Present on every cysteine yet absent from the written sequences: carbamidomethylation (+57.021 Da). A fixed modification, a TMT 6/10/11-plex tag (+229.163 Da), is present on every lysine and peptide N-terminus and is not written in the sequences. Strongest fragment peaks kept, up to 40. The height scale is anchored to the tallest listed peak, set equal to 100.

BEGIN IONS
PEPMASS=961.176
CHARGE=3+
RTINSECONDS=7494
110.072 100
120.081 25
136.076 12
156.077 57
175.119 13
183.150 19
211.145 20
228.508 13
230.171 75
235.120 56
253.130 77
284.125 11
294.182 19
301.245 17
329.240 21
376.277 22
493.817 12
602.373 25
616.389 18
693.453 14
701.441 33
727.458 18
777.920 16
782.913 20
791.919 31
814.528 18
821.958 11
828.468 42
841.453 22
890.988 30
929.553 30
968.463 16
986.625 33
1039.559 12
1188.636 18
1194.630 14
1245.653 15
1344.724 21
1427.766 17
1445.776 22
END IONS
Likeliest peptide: TTGIVLDSGDGVTHVVPIYAGFSLPH
Probability: 0.99
PTMs: only the fixed ones; Intensity explained: 70%; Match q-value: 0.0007; Protein: Actin (ACT1, P60010); Protein positions: 148-173; Organism: Saccharomyces cerevisiae; Residues the ladder does not order: T1-I4, S8-D10, P17-L24
Fragment annotation: 156.077 y1; 253.130 y2; 602.373 b4; 701.441 b5; 814.528 b6; 929.553 b7; 1188.636 b10; 1245.653 b11; 1344.724 b12; 1445.776 b13; 791.919 b14++; 841.453 b15++; 890.988 b16++; 235.120 y2-H2O; 1427.766 b13-H2O; 782.913 b14-H2O++; 183.150 int(PI-CO); 211.145 int(PI); 110.072 H immonium; 120.081 F immonium; 136.076 Y immonium; 230.171 tag ion

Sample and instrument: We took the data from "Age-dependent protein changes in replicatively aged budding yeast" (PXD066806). Sampled organism(s): Saccharomyces cerevisiae. Recorded for this sample: strain: BY4743 (diploid); material: isolated nuclei. Protease used: trypsin. The peptides were measured on Q Exactive.